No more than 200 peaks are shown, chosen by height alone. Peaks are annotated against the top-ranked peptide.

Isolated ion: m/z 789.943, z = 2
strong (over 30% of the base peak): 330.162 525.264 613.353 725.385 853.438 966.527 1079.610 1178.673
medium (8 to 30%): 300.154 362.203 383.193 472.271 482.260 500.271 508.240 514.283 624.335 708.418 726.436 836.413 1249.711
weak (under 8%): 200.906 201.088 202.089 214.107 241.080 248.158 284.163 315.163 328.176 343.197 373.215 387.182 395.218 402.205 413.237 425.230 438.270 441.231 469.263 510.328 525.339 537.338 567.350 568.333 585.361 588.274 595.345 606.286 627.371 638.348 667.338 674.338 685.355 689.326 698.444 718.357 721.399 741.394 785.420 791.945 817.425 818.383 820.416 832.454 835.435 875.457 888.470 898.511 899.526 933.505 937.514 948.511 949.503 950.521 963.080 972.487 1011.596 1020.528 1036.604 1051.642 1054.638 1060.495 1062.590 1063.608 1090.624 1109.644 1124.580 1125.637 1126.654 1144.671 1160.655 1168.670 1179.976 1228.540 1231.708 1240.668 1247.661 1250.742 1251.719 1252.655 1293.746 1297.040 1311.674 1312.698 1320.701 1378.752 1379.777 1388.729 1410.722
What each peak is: y2 +TK 248.158 | y3 +N 362.203 | y4 +Y 525.264 | y5 +V 624.335 | y6 +T 725.385 | y7 +Q 853.438 | y8 +L 966.527 | y9 +L 1079.610 | y10 +V 1178.673 | y11 +A 1249.711 | y12 +E 1378.752 | b3 +SLE 330.162 | b5 +AV 500.271 | b6 +L 613.353 | b7 +L 726.436 | y4-17 508.240 | y7-18 835.435 | y7-17 836.413 | y8-18 948.511 | y8-17 949.503 | y9-17 1062.590 | y10-18 1160.655 | y11-18 1231.708 | b4-18 383.193 | b5-18 482.260 | b6-18 595.345 | b7-18 708.418 | b10-18 1036.604 | a6 585.361 | a7 698.444 | internal-EA 201.088 | internal-EAV 300.154 | internal-LQT 343.197 | internal-LEAV 413.237
ID: SLEAVLLQTVYNTK
Chance of being right: 0.99
Modified residues: none | Chemical formula: C71H119N17O23 | Calculated monoisotopic mass: 1577.8665 Da | Share of listed intensity explained: 74% | Bonds covered: 11 of 13 | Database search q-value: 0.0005 | From protein: Basement membrane-specific heparan sulfate proteoglycan core protein (Hspg2, Q05793) | Location: 688-701 | Protein's organism: Mus musculus | Cleavage: one end was not made by the enzyme

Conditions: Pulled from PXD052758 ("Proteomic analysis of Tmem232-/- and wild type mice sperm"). Sample origin: Mus musculus. Recorded for this sample: material: sperm from caudal epididymis; time: 8 weeks old; multiplexed genotypes: Tmem232 knockout and wild type. Protease used: trypsin. Run on timsTOF Pro. Fragments with a clear isotope pattern were recalculated as singly charged ions.